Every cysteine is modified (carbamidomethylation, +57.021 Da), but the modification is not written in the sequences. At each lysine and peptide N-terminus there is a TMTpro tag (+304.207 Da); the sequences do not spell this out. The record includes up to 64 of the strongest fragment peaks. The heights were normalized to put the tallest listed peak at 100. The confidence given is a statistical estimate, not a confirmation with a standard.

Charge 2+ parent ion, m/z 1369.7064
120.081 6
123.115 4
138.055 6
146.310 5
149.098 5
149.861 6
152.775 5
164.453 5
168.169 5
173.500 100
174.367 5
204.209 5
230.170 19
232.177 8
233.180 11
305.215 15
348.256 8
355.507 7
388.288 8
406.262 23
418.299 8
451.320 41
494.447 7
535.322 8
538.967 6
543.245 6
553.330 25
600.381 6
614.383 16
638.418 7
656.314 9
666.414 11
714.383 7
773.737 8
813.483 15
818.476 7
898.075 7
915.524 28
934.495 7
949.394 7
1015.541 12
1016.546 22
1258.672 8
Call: TFIFSDLEYMGQSPGFYK
Match probability: 99%
Share of listed intensity explained: 40%
Cleavages seen: 9 of 17
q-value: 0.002
Measured neutral mass: 2737.398 Da
Order not fixed by the main ion series: S5-D6, L7-S13, G15-F16
Assignments:
120.081 6 Imm-F
123.115 4 ?
138.055 6 ?
146.310 5 ?
149.098 5 ?
149.861 6 ?
152.775 5 ?
164.453 5 ?
168.169 5 ?
173.500 100 ?
174.367 5 ?
204.209 5 ?
230.170 19 ?
232.177 8 ?
233.180 11 ?
305.215 15 intact tag
348.256 8 ?
355.507 7 ?
388.288 8 ?
406.262 23 b1
418.299 8 ?
451.320 41 y1
494.447 7 ?
535.322 8 b2-18
538.967 6 ?
543.245 6 ?
553.330 25 b2
600.381 6 ?
614.383 16 y2
638.418 7 a3
656.314 9 ?
666.414 11 b3
714.383 7 ?
773.737 8 ?
813.483 15 b4
818.476 7 y4
898.075 7 ?
915.524 28 y5
934.495 7 ?
949.394 7 ?
1015.541 12 b6
1016.546 22 ?
1258.672 8 ?

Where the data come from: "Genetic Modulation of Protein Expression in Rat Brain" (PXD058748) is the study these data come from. Source species: Rattus norvegicus. The sample: material: whole brain. Enzyme used for proteolysis: trypsin. Instrument and fragmentation method: Orbitrap Fusion, HCD.